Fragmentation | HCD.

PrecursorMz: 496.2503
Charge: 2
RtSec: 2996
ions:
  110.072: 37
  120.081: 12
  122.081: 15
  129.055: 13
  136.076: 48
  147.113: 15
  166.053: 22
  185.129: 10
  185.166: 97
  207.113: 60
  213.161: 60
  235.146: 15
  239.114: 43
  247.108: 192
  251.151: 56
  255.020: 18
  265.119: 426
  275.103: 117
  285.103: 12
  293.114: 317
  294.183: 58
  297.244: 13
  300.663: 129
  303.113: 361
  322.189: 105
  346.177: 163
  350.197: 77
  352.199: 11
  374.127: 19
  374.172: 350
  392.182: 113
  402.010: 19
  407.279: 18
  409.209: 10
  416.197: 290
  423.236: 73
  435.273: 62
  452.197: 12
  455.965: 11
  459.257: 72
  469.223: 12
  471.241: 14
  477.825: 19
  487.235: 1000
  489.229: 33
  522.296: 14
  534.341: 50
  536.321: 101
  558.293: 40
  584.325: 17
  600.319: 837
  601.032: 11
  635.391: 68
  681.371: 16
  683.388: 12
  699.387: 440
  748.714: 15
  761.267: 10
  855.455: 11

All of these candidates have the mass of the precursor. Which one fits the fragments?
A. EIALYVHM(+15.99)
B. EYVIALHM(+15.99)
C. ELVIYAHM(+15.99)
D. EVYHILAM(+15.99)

It is B, EYVIALHM(+15.99). Compare the matched b and y ions: 2 for A, 10 for B, 2 for C and 5 for D.

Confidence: 0.99
Interpreted peaks:
110.072  imm H
136.076  imm Y
166.053  y1
185.129  internal-IA
185.166  internal-VI-CO
213.161  internal-VI
239.114  y2-CH4SO
251.151  internal-LH
265.119  a2
275.103  b2-H2O
285.103  y2-H2O
293.114  b2
300.663  y5++
303.113  y2
322.189  internal-ALH
350.197  y6++
352.199  y3-CH4SO
374.172  b3-H2O
392.182  b3
416.197  y3
423.236  y4-CH4SO
435.273  internal-IALH
469.223  y4-H2O
487.235  y4
536.321  y5-CH4SO
558.293  b5-H2O
600.319  y5
635.391  y6-CH4SO
699.387  y6